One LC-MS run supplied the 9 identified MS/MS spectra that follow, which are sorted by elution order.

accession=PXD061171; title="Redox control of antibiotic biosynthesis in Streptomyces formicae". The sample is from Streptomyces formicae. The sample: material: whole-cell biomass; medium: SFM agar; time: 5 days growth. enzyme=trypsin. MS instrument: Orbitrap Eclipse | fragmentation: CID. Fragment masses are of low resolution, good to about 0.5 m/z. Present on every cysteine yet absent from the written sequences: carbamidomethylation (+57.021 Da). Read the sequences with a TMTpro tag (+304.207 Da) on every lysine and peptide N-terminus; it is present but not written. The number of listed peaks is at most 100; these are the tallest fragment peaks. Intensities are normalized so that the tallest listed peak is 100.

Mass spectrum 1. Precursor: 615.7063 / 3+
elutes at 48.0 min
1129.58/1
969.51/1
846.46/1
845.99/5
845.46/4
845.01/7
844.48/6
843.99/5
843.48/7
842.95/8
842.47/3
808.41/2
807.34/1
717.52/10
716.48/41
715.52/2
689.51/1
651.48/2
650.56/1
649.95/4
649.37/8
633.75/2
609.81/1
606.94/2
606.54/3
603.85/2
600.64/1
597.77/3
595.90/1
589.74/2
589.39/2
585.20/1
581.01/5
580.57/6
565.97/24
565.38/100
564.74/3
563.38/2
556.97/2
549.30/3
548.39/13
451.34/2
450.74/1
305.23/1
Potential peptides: {"YKNDPAPK": "confident, 99%"}
Ions assigned:
y2 548.39
y4 716.48
b4 2+ 565.38
b6 2+ 649.37
y2 iso1 549.30
y4 iso1 717.52

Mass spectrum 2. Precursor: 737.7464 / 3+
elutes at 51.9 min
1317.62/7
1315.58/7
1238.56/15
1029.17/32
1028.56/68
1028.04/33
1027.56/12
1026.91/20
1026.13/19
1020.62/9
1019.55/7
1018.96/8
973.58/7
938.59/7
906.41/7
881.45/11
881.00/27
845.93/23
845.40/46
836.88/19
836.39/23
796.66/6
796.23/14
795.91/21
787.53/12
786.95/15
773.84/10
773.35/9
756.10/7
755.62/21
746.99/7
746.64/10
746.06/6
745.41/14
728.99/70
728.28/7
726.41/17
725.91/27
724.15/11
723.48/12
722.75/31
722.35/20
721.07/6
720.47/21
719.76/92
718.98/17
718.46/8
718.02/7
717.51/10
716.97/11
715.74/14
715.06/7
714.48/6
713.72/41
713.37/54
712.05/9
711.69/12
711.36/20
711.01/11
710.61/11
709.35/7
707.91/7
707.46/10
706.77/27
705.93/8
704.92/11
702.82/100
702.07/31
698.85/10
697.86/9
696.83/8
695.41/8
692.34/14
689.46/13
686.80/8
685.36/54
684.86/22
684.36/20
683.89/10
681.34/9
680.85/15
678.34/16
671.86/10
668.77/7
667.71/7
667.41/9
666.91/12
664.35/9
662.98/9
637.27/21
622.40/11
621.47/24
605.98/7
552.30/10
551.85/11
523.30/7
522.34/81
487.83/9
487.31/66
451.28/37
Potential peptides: {"RGIAVGDEGNSETVAK": "confident, 99%"}
Ions assigned:
y1 451.28
y2 522.34
y3 621.47
y4 722.75
y6 938.59
y9 1238.56
y12 2+ 755.62
b7 973.58
b7 2+ 487.31
b8 2+ 551.85
b10 2+ 637.27
b11 2+ 680.85
b12 2+ 745.41
b13 2+ 795.91
b14 2+ 845.40
b15 2+ 881.00
y2 iso1 523.30
y3 iso1 622.40

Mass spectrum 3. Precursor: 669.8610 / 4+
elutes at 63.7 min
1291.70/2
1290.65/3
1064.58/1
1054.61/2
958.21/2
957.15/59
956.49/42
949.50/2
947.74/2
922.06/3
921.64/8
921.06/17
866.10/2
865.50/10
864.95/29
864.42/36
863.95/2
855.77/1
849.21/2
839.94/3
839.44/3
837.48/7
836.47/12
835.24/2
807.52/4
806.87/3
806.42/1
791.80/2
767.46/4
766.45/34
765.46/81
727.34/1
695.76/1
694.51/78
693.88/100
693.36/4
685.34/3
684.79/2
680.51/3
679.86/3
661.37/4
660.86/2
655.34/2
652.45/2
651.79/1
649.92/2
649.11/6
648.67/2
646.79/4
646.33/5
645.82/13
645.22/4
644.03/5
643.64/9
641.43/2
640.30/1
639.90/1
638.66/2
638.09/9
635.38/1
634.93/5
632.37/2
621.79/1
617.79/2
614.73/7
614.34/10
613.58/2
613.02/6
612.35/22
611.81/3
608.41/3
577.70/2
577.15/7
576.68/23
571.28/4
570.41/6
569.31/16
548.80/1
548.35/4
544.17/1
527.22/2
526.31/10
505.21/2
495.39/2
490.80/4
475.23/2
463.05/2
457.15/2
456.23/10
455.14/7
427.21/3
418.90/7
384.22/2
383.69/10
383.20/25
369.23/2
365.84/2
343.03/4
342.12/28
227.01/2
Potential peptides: {"AKGDDQYPEDLAPVISHGR": "confident, 99%"}
Ions assigned:
y3 369.23
y4 456.23
y5 569.31
y7 765.46
y7 2+ 383.20
y8 836.47
y9 949.50
y10 1064.58
y12 1290.65
y12 2+ 645.82
b4 2+ 490.80
b5 2+ 548.35
b6 2+ 612.35
b7 2+ 693.88
b9 2+ 806.87
b10 2+ 864.42
b11 2+ 921.06
b12 2+ 956.49
b14 2+ 1054.61
y4 iso1 457.15
y5 iso1 570.41
y7 iso1 766.45
y12 iso1 1291.70

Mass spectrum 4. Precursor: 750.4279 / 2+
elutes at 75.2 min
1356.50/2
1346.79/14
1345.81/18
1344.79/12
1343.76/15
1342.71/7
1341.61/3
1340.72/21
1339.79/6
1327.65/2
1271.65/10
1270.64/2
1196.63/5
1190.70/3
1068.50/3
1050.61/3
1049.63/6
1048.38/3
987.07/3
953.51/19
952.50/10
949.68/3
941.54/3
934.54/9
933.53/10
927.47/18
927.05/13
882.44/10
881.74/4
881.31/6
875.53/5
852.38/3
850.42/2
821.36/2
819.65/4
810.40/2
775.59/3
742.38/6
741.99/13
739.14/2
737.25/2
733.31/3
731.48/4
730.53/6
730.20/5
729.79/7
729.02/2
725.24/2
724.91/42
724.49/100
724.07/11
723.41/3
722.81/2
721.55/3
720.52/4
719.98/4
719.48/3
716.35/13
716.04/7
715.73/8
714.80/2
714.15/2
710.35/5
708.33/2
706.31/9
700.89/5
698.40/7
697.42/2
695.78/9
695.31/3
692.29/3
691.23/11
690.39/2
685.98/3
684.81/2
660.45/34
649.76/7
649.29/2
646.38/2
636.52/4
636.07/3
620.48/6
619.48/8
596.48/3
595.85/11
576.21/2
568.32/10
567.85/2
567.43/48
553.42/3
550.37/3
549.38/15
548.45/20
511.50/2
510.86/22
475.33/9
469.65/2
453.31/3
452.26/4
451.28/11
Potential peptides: {"FDWQAPK": "fairly confident, 95%"}
Ions assigned:
y1 451.28
y2 548.45
y3 619.48
y5 933.53
b2 567.43
b5 952.50
b6 1049.63
y4-NH3 730.53
b6 iso1 1050.61

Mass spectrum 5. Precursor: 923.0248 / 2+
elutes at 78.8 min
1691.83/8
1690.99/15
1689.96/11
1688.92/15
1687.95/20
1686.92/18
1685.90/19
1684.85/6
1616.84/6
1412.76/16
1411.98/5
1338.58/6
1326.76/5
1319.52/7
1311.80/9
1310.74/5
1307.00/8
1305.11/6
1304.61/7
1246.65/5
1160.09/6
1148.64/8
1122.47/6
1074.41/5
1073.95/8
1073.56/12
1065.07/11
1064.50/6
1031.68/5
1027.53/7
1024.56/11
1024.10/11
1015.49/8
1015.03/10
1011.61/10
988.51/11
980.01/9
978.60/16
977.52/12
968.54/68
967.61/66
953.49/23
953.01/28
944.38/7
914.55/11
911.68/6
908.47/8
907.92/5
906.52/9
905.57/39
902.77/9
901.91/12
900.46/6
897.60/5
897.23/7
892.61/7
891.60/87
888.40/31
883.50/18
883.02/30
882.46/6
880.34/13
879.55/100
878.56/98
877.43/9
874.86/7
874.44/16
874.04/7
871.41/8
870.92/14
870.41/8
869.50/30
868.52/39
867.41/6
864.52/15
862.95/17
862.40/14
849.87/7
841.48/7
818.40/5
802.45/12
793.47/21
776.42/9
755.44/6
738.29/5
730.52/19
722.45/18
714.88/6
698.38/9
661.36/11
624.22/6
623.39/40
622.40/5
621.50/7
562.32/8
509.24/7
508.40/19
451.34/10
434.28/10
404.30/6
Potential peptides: {"ETYGIVPCLGK": "confident, 99%"}
Ions assigned:
y1 451.34
y2 508.40
y3 621.50
y5 878.56
y6 977.52
y9 1310.74
y10 1411.98
b1 434.28
b3 698.38
b4 755.44
b5 868.52
b6 967.61
b7 1064.50
y2 iso1 509.24

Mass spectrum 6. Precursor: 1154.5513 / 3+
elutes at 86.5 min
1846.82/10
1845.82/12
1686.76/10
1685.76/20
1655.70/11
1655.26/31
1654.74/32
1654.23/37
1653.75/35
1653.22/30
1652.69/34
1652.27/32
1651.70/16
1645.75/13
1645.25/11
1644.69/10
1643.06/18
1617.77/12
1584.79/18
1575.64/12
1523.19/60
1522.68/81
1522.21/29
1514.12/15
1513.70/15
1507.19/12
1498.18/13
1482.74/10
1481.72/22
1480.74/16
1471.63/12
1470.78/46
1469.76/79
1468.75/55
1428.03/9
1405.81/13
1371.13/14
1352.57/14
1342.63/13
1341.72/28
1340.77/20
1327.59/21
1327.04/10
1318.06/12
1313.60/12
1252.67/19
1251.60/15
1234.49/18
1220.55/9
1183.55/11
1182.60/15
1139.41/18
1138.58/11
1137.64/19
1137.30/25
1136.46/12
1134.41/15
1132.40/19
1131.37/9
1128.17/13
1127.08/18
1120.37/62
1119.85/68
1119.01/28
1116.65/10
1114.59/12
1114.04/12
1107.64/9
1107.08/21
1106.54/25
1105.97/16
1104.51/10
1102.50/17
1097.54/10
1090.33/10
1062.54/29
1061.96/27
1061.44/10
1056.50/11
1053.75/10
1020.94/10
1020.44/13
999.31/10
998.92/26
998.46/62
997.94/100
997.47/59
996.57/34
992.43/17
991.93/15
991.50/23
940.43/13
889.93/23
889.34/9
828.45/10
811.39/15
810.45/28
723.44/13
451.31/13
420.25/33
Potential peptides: {"N[Deamidated]GSTYYFLTAGHCTDGAGTWWSNSAK": "fairly confident, 90%"}
Ions assigned:
y1 451.31
y4 723.44
y5 810.45
y6 996.57
y7 1182.60
y9 1340.77
y11 1468.75
y15 2+ 991.93
y16 2+ 1020.44
y18 2+ 1105.97
b1 420.25
b5 828.45
b8 1251.60
b9 1352.57
b11 1480.74
b12 1617.77
b13 2+ 889.34
b14 2+ 940.43
b15 2+ 997.94
b17 2+ 1061.96
b18 2+ 1090.33
y5 iso1 811.39
y7 iso1 1183.55

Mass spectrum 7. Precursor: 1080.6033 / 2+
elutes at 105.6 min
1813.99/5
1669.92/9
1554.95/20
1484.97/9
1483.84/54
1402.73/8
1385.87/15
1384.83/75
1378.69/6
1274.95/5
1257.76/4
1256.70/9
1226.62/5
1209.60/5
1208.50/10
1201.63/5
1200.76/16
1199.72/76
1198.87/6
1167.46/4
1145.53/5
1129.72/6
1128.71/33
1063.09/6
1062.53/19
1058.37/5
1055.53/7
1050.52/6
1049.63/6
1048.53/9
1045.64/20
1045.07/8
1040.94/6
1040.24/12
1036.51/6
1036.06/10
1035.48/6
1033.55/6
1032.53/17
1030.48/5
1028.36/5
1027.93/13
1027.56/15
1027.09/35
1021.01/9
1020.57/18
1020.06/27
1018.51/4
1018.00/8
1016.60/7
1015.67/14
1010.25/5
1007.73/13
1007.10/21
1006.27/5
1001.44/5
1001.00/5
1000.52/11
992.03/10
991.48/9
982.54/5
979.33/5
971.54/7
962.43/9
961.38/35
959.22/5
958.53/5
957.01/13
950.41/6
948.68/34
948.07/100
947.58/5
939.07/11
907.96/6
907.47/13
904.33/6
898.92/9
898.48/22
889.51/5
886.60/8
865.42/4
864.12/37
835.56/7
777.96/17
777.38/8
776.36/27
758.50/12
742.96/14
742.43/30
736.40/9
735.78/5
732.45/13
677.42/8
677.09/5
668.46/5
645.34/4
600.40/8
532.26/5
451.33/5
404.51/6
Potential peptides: {"VQLLQELAGQVADGSVSAA": "fairly confident, 90%"}
Ions assigned:
y8 677.42
y9 776.36
y11 961.38
y12 1032.53
y13 1145.53
y15 1402.73
b2 532.26
b3 645.34
b4 758.50
b5 886.60
b6 1015.67
b7 1128.71
b8 1199.72
b9 1256.70
b10 1384.83
b11 1483.84
b12 1554.95
b13 1669.92
b15 1813.99
y9 iso1 777.38
y11 iso1 962.43
b6 iso1 1016.60
y12 iso1 1033.55
b7 iso1 1129.72
b8 iso1 1200.76
b9 iso1 1257.76
b10 iso1 1385.87
b11 iso1 1484.97

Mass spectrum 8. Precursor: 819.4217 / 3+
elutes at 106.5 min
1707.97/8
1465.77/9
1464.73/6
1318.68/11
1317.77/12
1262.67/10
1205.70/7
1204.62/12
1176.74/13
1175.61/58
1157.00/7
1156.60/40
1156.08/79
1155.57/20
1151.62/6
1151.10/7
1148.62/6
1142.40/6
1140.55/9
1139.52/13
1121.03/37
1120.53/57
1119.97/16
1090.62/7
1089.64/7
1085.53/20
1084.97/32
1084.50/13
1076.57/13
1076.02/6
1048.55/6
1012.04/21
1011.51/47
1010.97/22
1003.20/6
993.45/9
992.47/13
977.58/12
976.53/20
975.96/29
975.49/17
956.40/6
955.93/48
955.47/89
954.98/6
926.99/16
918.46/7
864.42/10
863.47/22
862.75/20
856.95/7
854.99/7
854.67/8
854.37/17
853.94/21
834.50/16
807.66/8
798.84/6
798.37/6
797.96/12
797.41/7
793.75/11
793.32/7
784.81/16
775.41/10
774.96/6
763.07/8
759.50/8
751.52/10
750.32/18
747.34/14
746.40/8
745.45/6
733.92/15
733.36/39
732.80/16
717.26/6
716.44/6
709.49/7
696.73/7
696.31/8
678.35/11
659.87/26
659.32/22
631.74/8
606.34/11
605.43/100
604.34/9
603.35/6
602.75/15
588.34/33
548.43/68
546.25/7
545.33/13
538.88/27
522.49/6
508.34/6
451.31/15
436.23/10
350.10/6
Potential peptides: {"AGLTVDDIDLFEINEAFAAQ": "fairly confident, 90%"}
Ions assigned:
y4 436.23
y7 750.32
y8 863.47
y9 992.47
y10 1139.52
b5 746.40
b7 976.53
b8 1089.64
b9 1204.62
b10 1317.77
b10 2+ 659.32
b11 1464.73
b11 2+ 732.80
b12 2+ 797.41
b13 2+ 853.94
b15 2+ 975.96
b16 2+ 1011.51
b17 2+ 1084.97
b18 2+ 1120.53
b19 2+ 1156.08
y7 iso1 751.52
y8 iso1 864.42
b7 iso1 977.58
y9 iso1 993.45
y10 iso1 1140.55
b9 iso1 1205.70
b10 iso1 1318.68

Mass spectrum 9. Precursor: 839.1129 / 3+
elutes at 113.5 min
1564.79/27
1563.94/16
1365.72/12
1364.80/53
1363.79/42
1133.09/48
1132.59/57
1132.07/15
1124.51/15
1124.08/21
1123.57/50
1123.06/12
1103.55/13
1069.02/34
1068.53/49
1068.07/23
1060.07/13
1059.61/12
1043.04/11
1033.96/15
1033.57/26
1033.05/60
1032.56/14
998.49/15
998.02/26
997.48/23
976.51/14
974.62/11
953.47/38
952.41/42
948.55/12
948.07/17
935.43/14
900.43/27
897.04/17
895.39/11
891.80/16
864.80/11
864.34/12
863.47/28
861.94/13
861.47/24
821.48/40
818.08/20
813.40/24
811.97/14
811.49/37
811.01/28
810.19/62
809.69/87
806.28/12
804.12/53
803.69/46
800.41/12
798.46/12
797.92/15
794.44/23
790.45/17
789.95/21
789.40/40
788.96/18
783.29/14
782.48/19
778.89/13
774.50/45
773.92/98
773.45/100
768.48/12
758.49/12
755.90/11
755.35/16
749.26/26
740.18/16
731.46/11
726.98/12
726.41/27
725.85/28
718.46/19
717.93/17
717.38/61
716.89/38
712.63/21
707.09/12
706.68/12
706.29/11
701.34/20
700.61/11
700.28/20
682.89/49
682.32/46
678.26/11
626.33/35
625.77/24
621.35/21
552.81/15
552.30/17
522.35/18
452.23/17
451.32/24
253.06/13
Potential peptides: {"SILQEVEFLSLGTNDLAQYA": "fairly confident, 90%"}
Ions assigned:
y2 253.06
y7 794.44
y8 895.39
y9 952.41
b6 974.62
b7 1103.55
b9 1363.79
b10 2+ 725.85
b11 1563.94
b11 2+ 782.48
b13 2+ 861.47
b16 2+ 1033.05
b17 2+ 1068.53
b18 2+ 1132.59
y9-NH3 935.43
b10-H2O 2+ 716.89
b11-H2O 2+ 773.45